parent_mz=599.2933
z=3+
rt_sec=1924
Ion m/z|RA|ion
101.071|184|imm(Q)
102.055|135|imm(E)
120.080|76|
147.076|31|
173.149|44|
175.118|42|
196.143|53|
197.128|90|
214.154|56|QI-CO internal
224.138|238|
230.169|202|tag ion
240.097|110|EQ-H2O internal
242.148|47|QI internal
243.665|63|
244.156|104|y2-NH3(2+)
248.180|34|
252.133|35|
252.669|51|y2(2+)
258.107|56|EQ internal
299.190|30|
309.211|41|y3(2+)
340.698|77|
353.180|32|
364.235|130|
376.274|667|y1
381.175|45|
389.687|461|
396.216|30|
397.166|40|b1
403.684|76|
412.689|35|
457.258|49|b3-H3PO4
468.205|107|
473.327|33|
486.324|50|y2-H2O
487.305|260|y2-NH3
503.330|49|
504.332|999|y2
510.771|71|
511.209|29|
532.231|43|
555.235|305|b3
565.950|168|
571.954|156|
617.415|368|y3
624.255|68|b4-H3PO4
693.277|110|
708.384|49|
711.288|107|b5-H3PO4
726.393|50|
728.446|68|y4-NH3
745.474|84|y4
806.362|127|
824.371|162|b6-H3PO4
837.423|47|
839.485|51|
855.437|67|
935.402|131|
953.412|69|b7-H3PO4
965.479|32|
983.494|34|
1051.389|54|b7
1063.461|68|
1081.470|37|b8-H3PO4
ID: [+229.1629]-S[+79.9663]TGS[+79.9663]SLEQIQK[+229.1629]
Assignment confidence: 65%
Not ruled out: [+229.1629]-S[+79.9663]TGSS[+79.9663]LEQIQK[+229.1629], probability 30%
Species: Danio rerio
Measured neutral mass: 1794.858 Da

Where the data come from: Taxonomy: Danio rerio. The sample: material: liver; extract: IMAC phosphopeptide enrichment; tmt mix: wild type and elovl6 knockout livers. Proteins were proteolysed with trypsin. Instrument used: Q Exactive Plus. Fragmentation used: HCD.